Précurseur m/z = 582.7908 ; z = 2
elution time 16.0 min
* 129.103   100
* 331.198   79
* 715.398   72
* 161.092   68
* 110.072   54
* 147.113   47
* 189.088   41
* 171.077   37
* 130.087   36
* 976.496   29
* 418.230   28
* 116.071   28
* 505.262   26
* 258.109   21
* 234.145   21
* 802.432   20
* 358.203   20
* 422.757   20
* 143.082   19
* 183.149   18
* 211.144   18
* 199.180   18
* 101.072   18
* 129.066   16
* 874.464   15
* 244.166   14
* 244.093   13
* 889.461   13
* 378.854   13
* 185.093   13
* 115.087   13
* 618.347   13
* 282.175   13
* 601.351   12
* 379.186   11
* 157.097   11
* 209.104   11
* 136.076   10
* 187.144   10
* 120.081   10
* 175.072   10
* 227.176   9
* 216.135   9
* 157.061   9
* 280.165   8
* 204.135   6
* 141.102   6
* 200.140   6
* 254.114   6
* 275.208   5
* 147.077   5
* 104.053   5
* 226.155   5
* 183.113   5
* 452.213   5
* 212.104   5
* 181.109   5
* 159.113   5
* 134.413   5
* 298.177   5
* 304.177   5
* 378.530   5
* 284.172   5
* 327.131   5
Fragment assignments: 147.11 (y1), 234.15 (y2), 331.20 (y3), 418.23 (y4), 505.26 (y5), 618.35 (y6), 715.40 (y7), 358.20 (y7(2+)), 802.43 (y8), 889.46 (y9), 976.50 (y10), 189.09 (b2), 129.10 (y1-H2O), 130.09 (y1-NH3), 216.14 (y2-H2O), 171.08 (b2-H2O), 258.11 (b3-H2O), 161.09 (a2), 147.08 (internal-SS-CO), 157.06 (internal-SS-H2O), 157.10 (internal-SP-CO), 175.07 (internal-SS), 183.15 (internal-PL-CO), 185.09 (internal-SP), 211.14 (internal-PL), 280.17 (internal-SPL-H2O), 298.18 (internal-SPL)
Candidate sequences:
1. TSSSSPLSSPSK (0.99)
Calculated monoisotopic mass: 1163.5670 Da; Backbone bonds with an ion: 10 of 11; Protein: Testis-expressed protein 2 (Tex2, Q6ZPJ0); Position in protein: 157-168; Observed mass: 1163.567 Da

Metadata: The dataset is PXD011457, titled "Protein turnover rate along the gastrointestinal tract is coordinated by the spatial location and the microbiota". The sample comes from Mus musculus. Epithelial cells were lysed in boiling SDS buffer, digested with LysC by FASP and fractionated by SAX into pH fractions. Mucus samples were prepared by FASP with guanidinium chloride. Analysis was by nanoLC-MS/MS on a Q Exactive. The sample: fraction: SAX fraction pH 11. Fragmentation used: HCD.